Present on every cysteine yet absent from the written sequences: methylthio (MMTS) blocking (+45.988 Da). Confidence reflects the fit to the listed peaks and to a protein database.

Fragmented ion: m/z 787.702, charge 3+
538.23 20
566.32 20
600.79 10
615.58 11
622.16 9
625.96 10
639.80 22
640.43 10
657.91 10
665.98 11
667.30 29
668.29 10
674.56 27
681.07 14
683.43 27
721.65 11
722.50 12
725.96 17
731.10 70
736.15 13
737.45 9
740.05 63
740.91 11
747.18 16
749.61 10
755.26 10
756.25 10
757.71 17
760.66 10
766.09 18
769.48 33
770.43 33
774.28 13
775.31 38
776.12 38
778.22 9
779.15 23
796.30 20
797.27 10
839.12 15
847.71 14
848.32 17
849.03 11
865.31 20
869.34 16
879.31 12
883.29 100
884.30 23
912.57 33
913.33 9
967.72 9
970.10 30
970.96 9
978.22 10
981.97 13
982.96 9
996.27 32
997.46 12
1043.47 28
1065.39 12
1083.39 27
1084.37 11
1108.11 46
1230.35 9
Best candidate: QRENIEVFDFSLSEEDFEK
Assignment confidence: 99%
Lower-ranked matches: none in contention
Theoretical neutral mass: 2360.0808 Da | Intensity explained: 49% | Bonds covered: 12 of 18 | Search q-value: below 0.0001
Labelled peaks: y7 = 883.29; b12^2 = 740.05; b18^2 = 1108.11; b15^2 = 912.57; b6 = 770.43; y8 = 996.27; b16^2 = 970.10; y5 = 667.30; b17^2 = 1043.47; y9 = 1083.39; b11^2 = 683.43; y7 13C = 884.30; b10^2 = 639.80; y7-H2O = 865.31; y6 = 796.30; b9^2 = 566.32; y4 = 538.23; b7 = 869.34; y8 13C = 997.46; y9 13C = 1084.37; y6 13C = 797.27; y5 13C = 668.29

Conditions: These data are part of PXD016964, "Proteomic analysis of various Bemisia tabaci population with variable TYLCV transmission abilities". Sample from Bemisia tabaci. The sample: material: whole adult insects; medium: cotton seedlings. The digesting enzyme was trypsin. Instrument = LTQ Orbitrap Velos. Fragments were measured at unit resolution, so match them within 0.5 m/z.